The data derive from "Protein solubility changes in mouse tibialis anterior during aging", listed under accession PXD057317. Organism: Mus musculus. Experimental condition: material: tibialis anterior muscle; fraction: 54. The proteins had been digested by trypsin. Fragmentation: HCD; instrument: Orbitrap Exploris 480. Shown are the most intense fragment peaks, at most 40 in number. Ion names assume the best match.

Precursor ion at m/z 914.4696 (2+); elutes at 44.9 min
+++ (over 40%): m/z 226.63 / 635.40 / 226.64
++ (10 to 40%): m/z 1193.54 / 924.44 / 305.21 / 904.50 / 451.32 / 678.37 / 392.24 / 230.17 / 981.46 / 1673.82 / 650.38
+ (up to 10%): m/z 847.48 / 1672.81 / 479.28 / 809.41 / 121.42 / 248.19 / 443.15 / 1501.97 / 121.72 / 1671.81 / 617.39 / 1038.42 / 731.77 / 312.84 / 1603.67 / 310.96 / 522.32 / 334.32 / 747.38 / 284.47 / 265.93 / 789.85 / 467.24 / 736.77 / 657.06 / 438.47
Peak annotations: intact tag at 305.21, b1 at 392.24, y1 at 451.32, b2 at 479.28, a3 at 522.32, y3-H2O at 617.39, y3 at 635.40, a4 at 650.38, b4 at 678.37, b5 at 809.41, y5 at 847.48, y6 at 904.50, b6 at 924.44, b7 at 981.46, b9 at 1193.54
Rank 1: [TMTpro]-SSAQMDGPDPSK[TMTpro]
Match probability: 99%
Modifications: a TMTpro tag on the N-terminus and a TMTpro tag on K12
Chemical formula: C64[13C]14H128N16[15N]4O27S
Precursor mass error: -4.5 ppm
From protein: Nicotinamide/nicotinic acid mononucleotide adenylyltransferase 3 (Nmnat3, Q99JR6)
Position in protein: 107-118
Residues whose order the peaks leave open: A3-Q4, P8-D9, P10-S11